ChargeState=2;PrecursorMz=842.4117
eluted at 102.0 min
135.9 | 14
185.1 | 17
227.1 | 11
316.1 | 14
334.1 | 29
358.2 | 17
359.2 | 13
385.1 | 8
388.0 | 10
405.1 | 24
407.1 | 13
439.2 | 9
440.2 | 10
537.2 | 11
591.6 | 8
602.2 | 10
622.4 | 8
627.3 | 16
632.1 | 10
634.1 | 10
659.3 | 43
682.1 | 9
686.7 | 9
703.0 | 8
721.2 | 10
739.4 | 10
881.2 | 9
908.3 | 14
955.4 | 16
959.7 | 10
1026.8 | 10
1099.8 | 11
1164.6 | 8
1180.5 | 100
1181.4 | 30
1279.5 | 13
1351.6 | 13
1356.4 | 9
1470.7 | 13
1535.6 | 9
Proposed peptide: M(+15.99)SVAVPAGFDYANAVR
How sure: 90%
Formula: C74H114N20O23S; Cleavages seen: 4 of 15; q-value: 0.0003; Protein match: ATP phosphoribosyltransferase (hisG, Q0K686); Species: Cupriavidus necator; Precursor neutral mass: 1682.809 Da; Order not shown by the fragments: M1-V3, P6-G8, F9-R16
Peak labels: 135.9: Imm-Y; 316.1: b3-H2O; 334.1: b3; 405.1: b4; 955.4: y8; 1180.5: y11; 1181.4: y11+i; 1279.5: y12

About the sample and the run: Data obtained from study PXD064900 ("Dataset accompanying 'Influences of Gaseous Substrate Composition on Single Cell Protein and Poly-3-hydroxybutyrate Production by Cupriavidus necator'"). Species of origin: Cupriavidus necator H16. Conditions of this sample: strain: H16 (ATCC 17699); material: cell pellet; medium: defined minimal medium DSM 55 modified. Protein cleavage by trypsin. Instrument: Orbitrap Fusion Lumos. Fragments were measured at unit resolution, so match them within 0.5 m/z.